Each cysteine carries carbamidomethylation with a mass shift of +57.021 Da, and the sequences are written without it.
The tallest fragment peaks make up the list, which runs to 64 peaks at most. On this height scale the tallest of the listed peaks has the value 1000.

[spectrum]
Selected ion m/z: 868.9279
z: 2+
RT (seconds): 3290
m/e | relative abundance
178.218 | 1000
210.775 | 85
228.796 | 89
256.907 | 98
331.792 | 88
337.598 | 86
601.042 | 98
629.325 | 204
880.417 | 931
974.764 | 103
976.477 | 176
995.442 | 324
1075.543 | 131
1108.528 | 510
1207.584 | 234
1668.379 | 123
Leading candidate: ASEK[GG]VLDPASSDFTR
Estimated probability: 0.90
Modified residues: a diglycine remnant of ubiquitin on K4 | Elemental formula: C73H117N21O28 | Mass error: +2.0 ppm | Matched intensity: 51% | Source protein: RRP12-like protein (RRP12, Q5JTH9) | Organism: Homo sapiens
Identified fragments: 880.42 [y8], 995.44 [y9], 1108.53 [y10], 1207.58 [y11], 629.33 [b5]

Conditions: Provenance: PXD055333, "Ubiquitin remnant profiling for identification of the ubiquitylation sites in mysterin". Source species: Homo sapiens. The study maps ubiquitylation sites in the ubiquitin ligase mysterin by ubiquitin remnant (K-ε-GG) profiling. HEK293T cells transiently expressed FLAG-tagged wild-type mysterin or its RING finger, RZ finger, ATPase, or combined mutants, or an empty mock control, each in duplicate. Recorded for this sample: strain: HEK293T; material: cells; genotype: mysterin RING finger mutant (H4014N) overexpression; extract: K-ε-GG ubiquitin remnant peptide enrichment. The protease here was trypsin. Setup: Orbitrap Fusion Lumos, HCD.